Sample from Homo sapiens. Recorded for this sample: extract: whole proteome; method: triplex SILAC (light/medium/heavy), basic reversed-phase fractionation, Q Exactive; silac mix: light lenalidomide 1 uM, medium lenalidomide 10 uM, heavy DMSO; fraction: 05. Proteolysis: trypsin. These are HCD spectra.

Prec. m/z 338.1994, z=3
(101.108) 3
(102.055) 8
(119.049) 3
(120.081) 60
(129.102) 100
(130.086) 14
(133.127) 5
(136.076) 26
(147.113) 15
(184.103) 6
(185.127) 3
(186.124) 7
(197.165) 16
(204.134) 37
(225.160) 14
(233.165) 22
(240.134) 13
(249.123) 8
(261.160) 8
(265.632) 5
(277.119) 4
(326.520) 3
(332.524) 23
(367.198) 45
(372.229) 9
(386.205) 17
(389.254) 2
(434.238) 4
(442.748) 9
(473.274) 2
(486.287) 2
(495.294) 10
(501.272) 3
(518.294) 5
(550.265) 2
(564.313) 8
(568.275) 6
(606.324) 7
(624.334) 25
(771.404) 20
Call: KLFEKYGK [very strong]
Modified residues: none | Calculated mass: 1011.5753 Da | Error: +1.0 ppm | Protein match: Non-POU domain-containing octamer-binding protein (NONO, Q15233) | Protein positions: 92-99 | Precursor neutral mass: 1011.576 Da | Residues whose order the peaks leave open: none
Identified fragments:
129.102: y1-H2O
120.081: imm. F
367.198: y3
204.134: y2
136.076: imm. Y
624.334: y5
332.524: p-NH3 3+
233.165: internal LF-CO
771.404: y6
386.205: y6 2+
147.113: y1
130.086: y1-NH3
225.160: b2-NH3
495.294: y4
442.748: y7 2+
372.229: b3-NH3
249.123: internal FE-CO
261.160: internal LF
102.055: imm. E
186.124: b3-H2O 2+
606.324: y5-H2O
184.103: y3 2+
568.275: internal FEKY
518.294: b4
277.119: internal FE
434.238: y7-NH3 2+
101.108: a1
501.272: b4-NH3
389.254: b3